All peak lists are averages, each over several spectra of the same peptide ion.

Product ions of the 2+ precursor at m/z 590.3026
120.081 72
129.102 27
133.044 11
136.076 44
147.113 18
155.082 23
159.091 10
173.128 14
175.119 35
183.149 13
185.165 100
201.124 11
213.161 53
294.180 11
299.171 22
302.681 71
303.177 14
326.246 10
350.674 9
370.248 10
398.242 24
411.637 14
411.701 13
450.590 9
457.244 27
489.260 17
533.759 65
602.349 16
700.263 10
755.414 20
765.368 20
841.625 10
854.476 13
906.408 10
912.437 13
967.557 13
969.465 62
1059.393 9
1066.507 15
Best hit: IPGFM(+31.99)LWGAR (prob. 99%)
Molecular formula: C55H82N14O13S | Calculated monoisotopic mass: 1178.5906 Da | Intensity explained: 37% | Source protein: Fe(3+) dicitrate transport protein FecA (fecA, P13036) | Location: 711-720 | Protein's organism: Escherichia coli | Order not shown by the fragments: G8-A9
Fragment assignments:
120.081 72 imm. F
129.102 27 unassigned
133.044 11 unassigned
136.076 44 unassigned
147.113 18 unassigned
155.082 23 unassigned
159.091 10 imm. W
173.128 14 unassigned
175.119 35 y1
183.149 13 a2
185.165 100 unassigned
201.124 11 unassigned
213.161 53 unassigned
294.180 11 unassigned
299.171 22 unassigned
302.681 71 unassigned
303.177 14 y3
326.246 10 unassigned
350.674 9 unassigned
370.248 10 unassigned
398.242 24 unassigned
411.637 14 unassigned
411.701 13 unassigned
450.590 9 unassigned
457.244 27 unassigned
489.260 17 y4
533.759 65 y9^2
602.349 16 y5
700.263 10 unassigned
755.414 20 unassigned
765.368 20 y6
841.625 10 unassigned
854.476 13 unassigned
906.408 10 unassigned
912.437 13 y7
967.557 13 unassigned
969.465 62 y8
1059.393 9 unassigned
1066.507 15 y9

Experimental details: Origin (species): Escherichia coli. Precursor fragmentation: HCD.